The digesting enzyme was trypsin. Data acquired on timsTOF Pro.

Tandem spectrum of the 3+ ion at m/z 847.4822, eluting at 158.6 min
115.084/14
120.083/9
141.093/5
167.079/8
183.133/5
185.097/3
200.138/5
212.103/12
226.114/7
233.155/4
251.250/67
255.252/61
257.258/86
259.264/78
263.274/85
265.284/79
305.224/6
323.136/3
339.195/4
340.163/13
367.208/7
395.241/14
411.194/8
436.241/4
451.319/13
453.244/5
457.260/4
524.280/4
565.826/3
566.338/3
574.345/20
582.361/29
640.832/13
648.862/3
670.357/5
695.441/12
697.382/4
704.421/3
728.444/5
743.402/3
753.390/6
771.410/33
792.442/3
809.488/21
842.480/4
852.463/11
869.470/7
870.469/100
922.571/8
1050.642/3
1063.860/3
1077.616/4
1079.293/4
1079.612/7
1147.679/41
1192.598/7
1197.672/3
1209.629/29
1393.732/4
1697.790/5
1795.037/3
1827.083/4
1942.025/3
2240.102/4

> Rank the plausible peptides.
[TMTpro]-MSFTVPNQALPQLNIMK[TMTpro], 0.99

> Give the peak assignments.
451.319 = y1, 582.361 = y2, 695.441 = y3, 809.488 = y4, 922.571 = y5, 1050.642 = y6, 1147.679 = y7, 574.345 = y7 2+, 670.357 = b3, 771.410 = b4, 870.469 = b5, 1209.629 = b8, 1393.732 = b10, 565.826 = y7-NH3 2+, 753.390 = b4-H2O, 852.463 = b5-H2O, 1192.598 = b8-NH3, 1942.025 = b15-NH3, 842.480 = a5, 340.163 = int(PNQ), 453.244 = int(PQLN), 524.280 = int(PNQAL), 120.083 = immonium F

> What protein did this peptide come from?
Inositol polyphosphate 5-phosphatase OCRL (H671_xg20533, A0A061HXJ6), residues 383 to 399; number of other genes with the same peptide: 1.

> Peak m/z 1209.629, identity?
m/z 1209.629 is assigned as b8, that is, the first 8 residues (MSFTVPNQ), charge 1+.

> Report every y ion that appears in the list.
y1, y2, y3, y4, y5, y6 and y7.